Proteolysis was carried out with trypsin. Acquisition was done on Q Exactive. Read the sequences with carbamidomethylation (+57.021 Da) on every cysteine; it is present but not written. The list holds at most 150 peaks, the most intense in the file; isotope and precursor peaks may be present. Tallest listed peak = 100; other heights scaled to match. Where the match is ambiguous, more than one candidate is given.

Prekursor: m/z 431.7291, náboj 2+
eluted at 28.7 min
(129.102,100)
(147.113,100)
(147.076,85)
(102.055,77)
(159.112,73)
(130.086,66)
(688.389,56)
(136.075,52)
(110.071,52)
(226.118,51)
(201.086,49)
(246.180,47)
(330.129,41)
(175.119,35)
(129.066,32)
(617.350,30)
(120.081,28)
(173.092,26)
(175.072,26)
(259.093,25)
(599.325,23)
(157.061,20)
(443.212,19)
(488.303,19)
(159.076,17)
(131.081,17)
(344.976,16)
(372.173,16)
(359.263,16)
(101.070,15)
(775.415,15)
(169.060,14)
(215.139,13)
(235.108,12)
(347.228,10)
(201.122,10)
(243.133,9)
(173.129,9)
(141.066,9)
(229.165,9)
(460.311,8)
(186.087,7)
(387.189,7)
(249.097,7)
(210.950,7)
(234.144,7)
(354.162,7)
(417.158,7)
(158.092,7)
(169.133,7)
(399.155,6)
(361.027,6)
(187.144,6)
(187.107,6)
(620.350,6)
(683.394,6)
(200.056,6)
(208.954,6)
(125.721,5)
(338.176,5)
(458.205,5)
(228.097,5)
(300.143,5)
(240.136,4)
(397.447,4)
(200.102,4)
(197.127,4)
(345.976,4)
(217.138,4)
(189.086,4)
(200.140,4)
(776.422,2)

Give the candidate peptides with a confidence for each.
- SSAEELVK: 99%

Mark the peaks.
102.06 is immonium E, 129.10 is y(1)-H2O, 130.09 is y(1)-NH3, 147.08 is a(2), 147.11 is y(1), 157.06 is b(2)-H2O, 175.07 is b(2), 228.10 is b(3)-H2O, 246.18 is y(2), 330.13 is int(AEE), 354.16 is int(EEL-H2O), 359.26 is y(3), 372.17 is int(EEL), 417.16 is int(SAEE), 443.21 is int(AEEL), 488.30 is y(4), 617.35 is y(5), 688.39 is y(6), 775.42 is y(7), 776.42 is y(7) 13C

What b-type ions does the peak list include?
b2.

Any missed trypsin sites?
None.